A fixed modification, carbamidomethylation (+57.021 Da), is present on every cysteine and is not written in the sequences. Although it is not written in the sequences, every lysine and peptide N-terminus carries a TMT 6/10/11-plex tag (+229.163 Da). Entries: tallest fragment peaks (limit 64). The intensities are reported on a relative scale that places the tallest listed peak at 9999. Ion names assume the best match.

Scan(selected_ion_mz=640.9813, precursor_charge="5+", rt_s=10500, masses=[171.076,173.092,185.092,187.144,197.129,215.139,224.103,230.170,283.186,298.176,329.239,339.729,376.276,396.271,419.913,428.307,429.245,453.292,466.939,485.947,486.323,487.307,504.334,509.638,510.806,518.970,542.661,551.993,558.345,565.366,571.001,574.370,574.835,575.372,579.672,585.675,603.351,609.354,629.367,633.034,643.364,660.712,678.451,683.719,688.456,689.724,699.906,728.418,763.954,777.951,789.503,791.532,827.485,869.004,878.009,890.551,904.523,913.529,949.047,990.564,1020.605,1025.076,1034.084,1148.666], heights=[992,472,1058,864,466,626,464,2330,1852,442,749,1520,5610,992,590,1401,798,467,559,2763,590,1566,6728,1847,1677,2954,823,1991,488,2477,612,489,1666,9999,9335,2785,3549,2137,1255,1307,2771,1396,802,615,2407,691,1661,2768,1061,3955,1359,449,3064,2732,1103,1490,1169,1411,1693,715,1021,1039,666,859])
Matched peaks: internal TA (173.092); internal IT-CO (187.144); internal IT-H2O (197.129); internal IT (215.139); cleaved tag (230.170); b3^2 (283.186); b1 (329.239); b4^2 (339.729); y1 (376.276); b5^2 (396.271); b2 (428.307); b9^3 (429.245); b6^2 (453.292); b10^3 (466.939); b11^3 (485.947); y2-H2O (486.323); y2-NH3 (487.307); y2 (504.334); b7^2 (510.806); b12^3 (518.970); b13^3 (551.993); y3-NH3 (558.345); b3 (565.366); b8^2 (574.835); y3 (575.372); b14^3 (585.675); b15^3 (609.354); b16^3 (633.034); b9^2 (643.364); b4 (678.451); y4 (688.456); b10^2 (699.906); b11^2 (728.418); b12^2 (777.951); y5 (789.503); b5 (791.532); b13^2 (827.485); b14-H2O^2 (869.004); b14^2 (878.009); y6 (890.551); b15-H2O^2 (904.523); b15^2 (913.529); b16^2 (949.047); b17-H2O^2 (990.564); b7 (1020.605); b18-H2O^2 (1034.084); b8 (1148.666)
Proposed peptide: VVHLLNDQHLGVVTAATSLITTLAQK
Assignment confidence: confident, 99%
Runners-up: none in contention
Modified residues: only the fixed ones
Elemental formula: C138[13C]8H248N36[15N]2O41
Matched intensity: 77%
Backbone bonds with an ion: 22 of 25
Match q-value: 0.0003
From protein: AP-2 complex subunit alpha-2 (AP2A2, O94973)
Position in protein: 192-217
Measured neutral mass: 3199.870 Da
Order taken from the database: T17-I20

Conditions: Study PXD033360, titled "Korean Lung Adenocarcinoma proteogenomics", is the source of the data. The sample under study is from Homo sapiens. The sample: material: lung tissue; clinical group: never-smoker lung adenocarcinoma without EGFR or ALK alteration; extract: tryptic peptides, high-pH reversed-phase fraction, global proteome; fraction: 12. Protease used: trypsin. Acquired on Q Exactive with HCD.